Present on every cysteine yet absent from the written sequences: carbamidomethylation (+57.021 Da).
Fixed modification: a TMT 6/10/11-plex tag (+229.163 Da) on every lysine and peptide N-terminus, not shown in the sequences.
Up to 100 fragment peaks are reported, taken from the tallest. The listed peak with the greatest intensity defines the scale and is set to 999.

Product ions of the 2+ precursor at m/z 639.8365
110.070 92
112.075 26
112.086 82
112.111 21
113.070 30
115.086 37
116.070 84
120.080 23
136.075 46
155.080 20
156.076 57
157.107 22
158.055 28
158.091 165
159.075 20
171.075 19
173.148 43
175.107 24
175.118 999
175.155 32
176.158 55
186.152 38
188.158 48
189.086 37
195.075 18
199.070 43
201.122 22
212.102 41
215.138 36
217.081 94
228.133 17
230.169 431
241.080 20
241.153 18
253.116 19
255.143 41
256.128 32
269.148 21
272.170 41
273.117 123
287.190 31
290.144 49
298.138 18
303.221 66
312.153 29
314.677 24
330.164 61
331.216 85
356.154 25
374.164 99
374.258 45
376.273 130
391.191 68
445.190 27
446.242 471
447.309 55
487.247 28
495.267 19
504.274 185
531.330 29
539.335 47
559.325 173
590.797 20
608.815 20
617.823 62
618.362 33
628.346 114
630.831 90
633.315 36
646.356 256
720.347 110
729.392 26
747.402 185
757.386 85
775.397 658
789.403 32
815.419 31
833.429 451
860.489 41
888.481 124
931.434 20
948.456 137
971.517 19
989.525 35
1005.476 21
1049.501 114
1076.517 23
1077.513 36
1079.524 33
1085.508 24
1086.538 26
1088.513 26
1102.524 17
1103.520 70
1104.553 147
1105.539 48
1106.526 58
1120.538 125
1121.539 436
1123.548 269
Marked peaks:
y1+ 175.118
y2+ 290.144
y3+ 391.191
y4+ 504.274
y5+ 633.315
y6+ 720.347
y7+ 833.429
y8+ 948.456
b1+ 331.216
b2+ 446.242
b3+ 559.325
b4+ 646.356
b5+ 775.397
b6+ 888.481
b7+ 989.525
b8+ 1104.553
y1-H2O+ 157.107
y1-NH3+ 158.091
y2-NH3+ 273.117
y3-NH3+ 374.164
y4-NH3+ 487.247
y7-H2O+ 815.419
y8-NH3+ 931.434
b4-H2O+ 628.346
b5-H2O+ 757.386
b7-H2O+ 971.517
b8-H2O+ 1086.538
a1+ 303.221
a3+ 531.330
a4+ 618.362
a5+ 747.402
a6+ 860.489
precursor-H2O++ 630.831
internal-SE-CO 189.086
internal-SE-H2O 199.070
internal-LS 201.122
internal-IT 215.138
internal-SE 217.081
internal-LSE-H2O 312.153
internal-LSE 330.164
internal-DLSE 445.190
Imm-R-NH3 112.086
intact tag 230.169
Peptide call: TDLSEITDR (99%)
Monoisotopic mass: 1277.6666 Da; Explained intensity: 68%; Backbone bonds with an ion: 8 of 8; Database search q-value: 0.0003; Order not fixed by the main ion series: none

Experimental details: Cleaved with trypsin. Acquired with HCD fragmentation.